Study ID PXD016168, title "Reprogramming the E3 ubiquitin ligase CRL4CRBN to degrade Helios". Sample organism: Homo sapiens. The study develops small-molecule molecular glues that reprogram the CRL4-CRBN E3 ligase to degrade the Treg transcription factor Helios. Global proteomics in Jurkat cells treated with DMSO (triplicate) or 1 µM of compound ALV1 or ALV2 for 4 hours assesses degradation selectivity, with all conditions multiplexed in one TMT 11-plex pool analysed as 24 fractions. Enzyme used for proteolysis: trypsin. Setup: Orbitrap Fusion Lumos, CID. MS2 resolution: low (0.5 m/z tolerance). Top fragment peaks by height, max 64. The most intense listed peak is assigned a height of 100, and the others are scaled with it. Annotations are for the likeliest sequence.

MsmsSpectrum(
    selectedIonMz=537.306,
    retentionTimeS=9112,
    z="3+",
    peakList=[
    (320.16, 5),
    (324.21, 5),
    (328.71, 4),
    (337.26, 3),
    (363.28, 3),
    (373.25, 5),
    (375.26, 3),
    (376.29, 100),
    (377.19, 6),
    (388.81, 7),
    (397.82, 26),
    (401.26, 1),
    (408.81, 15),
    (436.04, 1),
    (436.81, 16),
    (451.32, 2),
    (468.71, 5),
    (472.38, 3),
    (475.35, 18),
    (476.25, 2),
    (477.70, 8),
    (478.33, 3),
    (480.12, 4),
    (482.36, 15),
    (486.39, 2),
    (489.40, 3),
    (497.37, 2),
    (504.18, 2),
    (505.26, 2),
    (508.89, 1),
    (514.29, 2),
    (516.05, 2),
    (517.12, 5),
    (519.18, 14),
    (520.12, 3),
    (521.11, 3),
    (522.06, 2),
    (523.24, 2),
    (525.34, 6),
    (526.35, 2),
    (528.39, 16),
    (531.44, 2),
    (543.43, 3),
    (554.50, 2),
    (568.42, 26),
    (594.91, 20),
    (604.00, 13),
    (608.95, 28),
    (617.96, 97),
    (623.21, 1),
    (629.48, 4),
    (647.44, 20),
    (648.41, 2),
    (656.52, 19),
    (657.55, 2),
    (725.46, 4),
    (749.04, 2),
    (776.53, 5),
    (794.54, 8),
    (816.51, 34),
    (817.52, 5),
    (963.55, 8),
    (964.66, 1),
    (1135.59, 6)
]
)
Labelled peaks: 376.29 is y1; 475.35 is y2; 647.44 is y4; 324.21 is y4(2+); 794.54 is y5; 397.82 is y5(2+); 477.70 is y6(2+); 472.38 is b2; 543.43 is b3; 656.52 is b4; 816.51 is b5; 408.81 is b5(2+); 963.55 is b6; 482.36 is b6(2+); 1135.59 is b8; 568.42 is b8(2+); 617.96 is b9(2+); 629.48 is y4-18; 776.53 is y5-18; 388.81 is y5-18(2+); 608.95 is b9-18(2+); 377.19 is y1+i; 476.25 is y2+i; 648.41 is y4+i; 657.55 is b4+i; 817.52 is b5+i; 964.66 is b6+i
ID: [TMT6plex]-LEALC[Carbamidomethyl]FDGVK[TMT6plex]
How sure: 99%
Share of listed intensity explained: 74% | Bonds covered: 7 of 9 | Taxon: Homo sapiens